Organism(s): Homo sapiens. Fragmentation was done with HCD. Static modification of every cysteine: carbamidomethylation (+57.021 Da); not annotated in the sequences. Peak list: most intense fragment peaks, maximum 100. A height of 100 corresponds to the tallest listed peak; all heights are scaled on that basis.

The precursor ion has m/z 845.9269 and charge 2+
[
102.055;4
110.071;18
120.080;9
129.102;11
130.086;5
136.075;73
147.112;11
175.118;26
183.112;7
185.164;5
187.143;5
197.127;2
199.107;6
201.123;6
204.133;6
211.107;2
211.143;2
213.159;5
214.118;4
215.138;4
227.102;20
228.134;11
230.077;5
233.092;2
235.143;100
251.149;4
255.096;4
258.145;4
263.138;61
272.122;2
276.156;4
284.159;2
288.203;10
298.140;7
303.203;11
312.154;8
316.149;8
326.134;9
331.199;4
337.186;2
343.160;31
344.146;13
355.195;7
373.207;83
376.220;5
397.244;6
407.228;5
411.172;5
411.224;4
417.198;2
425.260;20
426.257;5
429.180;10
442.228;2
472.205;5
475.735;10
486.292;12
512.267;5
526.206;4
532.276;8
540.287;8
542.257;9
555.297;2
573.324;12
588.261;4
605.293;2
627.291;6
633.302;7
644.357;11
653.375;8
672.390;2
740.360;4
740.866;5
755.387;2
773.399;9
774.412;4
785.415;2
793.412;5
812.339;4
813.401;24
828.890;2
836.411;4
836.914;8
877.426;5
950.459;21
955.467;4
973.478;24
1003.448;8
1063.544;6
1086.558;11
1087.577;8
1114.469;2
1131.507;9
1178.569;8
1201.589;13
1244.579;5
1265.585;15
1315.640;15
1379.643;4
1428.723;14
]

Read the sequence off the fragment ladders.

Given a precursor m/z of 845.9269 and a charge of 2+, the neutral mass equals 1689.839 Da.

The y series goes from the C-terminus, and its starting value is water plus a proton (19.018):
y1 147.112: +128.094 = K
y2 276.156: +129.044 = E
y3 373.207: +97.051 = P
y4 486.292: +113.085 = L/I
y5 573.324: +87.032 = S
y6 644.357: +71.033 = A
y7 773.399: +129.042 = E
y9 973.478: +200.079 = a gap that may be A + E (this step gives no order)
y10 1086.558: +113.080 = L/I
y11 1201.589: +115.031 = D
y12 1315.640: +114.051 = N
y13 1428.723: +113.083 = L/I
From the last y ion to the whole peptide (MH+): 262.12 = a gap that may be V + Y (this step gives no order)

Reading from the N-terminal end, the b series starts at a proton (1.007):
b2 263.138: +262.131 = a gap that may be V + Y (this step gives no order)
b3 376.220: +113.082 = L/I
b5 605.293: +229.073 = a gap that may be D + N (this step gives no order)

Partial sequence: <262.131>LNDL<200.079>EASLPEK. Each L may be isoleucine.

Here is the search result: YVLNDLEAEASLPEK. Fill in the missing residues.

- YV: calculated 262.132, observed 262.131
- EA: calculated 200.080, observed 200.079
Peptide mass: 1689.846 Da (calculated).

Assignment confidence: 0.99
Fragment ions: E immonium at 102.055; y1-H2O at 129.102; y1-NH3 at 130.086; Y immonium at 136.075; y1 at 147.112; int SL-H2O at 183.112; int VL-CO at 185.164; int PE-CO at 199.107; int SL at 201.123; int LP at 211.143; int VL at 213.159; int PE at 227.102; int LN at 228.134; int ND at 230.077; a2 at 235.143; y2-H2O at 258.145; b2 at 263.138; int AEA at 272.122; y2 at 276.156; int LND at 343.160; y3-H2O at 355.195; y3 at 373.207; b3 at 376.220; int VLND at 442.228; int NDLE at 472.205; y4 at 486.292; y5 at 573.324; b5-NH3 at 588.261; b5 at 605.293; y6 at 644.357; y7-H2O at 755.387; y7 at 773.399; p-H2O^2 at 836.914; y9-H2O at 955.467; y9 at 973.478; y10 at 1086.558; y11 at 1201.589; y12 at 1315.640; y13 at 1428.723